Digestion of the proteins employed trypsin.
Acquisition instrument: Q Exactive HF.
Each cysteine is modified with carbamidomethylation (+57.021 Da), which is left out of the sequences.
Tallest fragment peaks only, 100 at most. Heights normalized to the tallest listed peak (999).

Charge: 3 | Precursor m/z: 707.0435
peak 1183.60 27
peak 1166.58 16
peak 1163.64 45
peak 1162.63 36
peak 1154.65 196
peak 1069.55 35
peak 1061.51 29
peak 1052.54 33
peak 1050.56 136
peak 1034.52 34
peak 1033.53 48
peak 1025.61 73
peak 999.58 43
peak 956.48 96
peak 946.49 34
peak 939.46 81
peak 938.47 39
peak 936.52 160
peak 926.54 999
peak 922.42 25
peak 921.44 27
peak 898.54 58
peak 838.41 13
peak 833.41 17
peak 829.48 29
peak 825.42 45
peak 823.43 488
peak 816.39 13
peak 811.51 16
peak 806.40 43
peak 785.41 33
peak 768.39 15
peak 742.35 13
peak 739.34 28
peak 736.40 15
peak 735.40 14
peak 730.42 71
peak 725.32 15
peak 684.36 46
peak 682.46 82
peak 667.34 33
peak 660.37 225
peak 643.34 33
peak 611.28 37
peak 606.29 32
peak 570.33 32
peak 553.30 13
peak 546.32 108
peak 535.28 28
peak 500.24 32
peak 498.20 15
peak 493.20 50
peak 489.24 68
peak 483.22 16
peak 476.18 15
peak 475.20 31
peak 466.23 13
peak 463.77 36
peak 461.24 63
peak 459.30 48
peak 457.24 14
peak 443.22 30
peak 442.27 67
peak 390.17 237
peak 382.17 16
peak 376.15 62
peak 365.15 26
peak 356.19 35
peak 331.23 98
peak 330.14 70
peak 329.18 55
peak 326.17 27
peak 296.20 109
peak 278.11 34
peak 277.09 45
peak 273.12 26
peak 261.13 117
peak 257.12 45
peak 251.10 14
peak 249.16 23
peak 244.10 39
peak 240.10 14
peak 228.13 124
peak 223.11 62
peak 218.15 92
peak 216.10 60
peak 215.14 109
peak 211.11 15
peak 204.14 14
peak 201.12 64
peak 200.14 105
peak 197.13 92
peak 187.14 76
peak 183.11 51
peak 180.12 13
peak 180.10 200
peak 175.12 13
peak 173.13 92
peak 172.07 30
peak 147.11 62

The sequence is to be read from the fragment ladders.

The uncharged mass of the precursor at m/z 707.0435 (3+) is 2118.109 Da.

Starting from water plus a proton (19.018), the y series reads from the C-terminus:
y1 147.11: +128.09 = K
y2 218.15: +71.04 = A
y3 331.23: +113.08 = L/I
y4 459.30: +128.07 = Q
y5 546.32: +87.02 = S
y6 660.37: +114.05 = N
y7 823.43: +163.06 = Y
y8 936.52: +113.09 = L/I
y9 1050.56: +114.04 = N
y10 1163.64: +113.08 = L/I
MH+ exceeds the last y ion by 955.48, corresponding to an unresolved gap

b-ion series, N-terminus onward, starting at 1.007 (a proton):
b2 215.14: +214.13 = perhaps L/I + T (order unknown)
b4 442.27: +227.13 = perhaps A + R, or L/I + N, or Q + V (order unknown)
b5 570.33: +128.06 = Q
b6 684.36: +114.03 = N
b7 785.41: +101.05 = T
b9 956.48: +171.07 = perhaps G + N (order unknown)
b10 1069.55: +113.07 = L/I
b11 1183.60: +114.05 = N

Reading, N- to C-terminus: (214.13 Da)(227.13 Da)QNT(171.07 Da)LNLYNSQLAK (unresolved stretches are given as masses). L is written for L/I.

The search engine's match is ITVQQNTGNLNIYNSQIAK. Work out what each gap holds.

IT accounts for the 214.13 gap (calc. 214.132).
VQ accounts for the 227.13 gap (calc. 227.127).
GN accounts for the 171.07 gap (calc. 171.064).
Peptide mass: 2118.107 Da (calculated).

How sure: 99%
Interpreted peaks: y1 at 147.11, a2 at 187.14, b2-H2O at 197.13, y2-H2O at 200.14, y2-NH3 at 201.12, b2 at 215.14, y2 at 218.15, internal NTG at 273.12, b3-H2O at 296.20, internal TVQ at 329.18, internal NSQ at 330.14, y3 at 331.23, internal VQQ at 356.19, internal YNS at 365.15, b4 at 442.27, internal NSQI at 443.22, internal TVQQ at 457.24, y4 at 459.30, internal YNSQ at 493.20, y5 at 546.32, b5-NH3 at 553.30, b5 at 570.33, y6-NH3 at 643.34, y6 at 660.37, b6-NH3 at 667.34, b6 at 684.36, b7-NH3 at 768.39, b7 at 785.41, y7-NH3 at 806.40, y7 at 823.43, b8-NH3 at 825.42, y8 at 936.52, b9-H2O at 938.47, b9-NH3 at 939.46, b9 at 956.48, y9-NH3 at 1033.53, y9 at 1050.56, b10-NH3 at 1052.54, b10 at 1069.55, y10 at 1163.64, b11-NH3 at 1166.58, b11 at 1183.60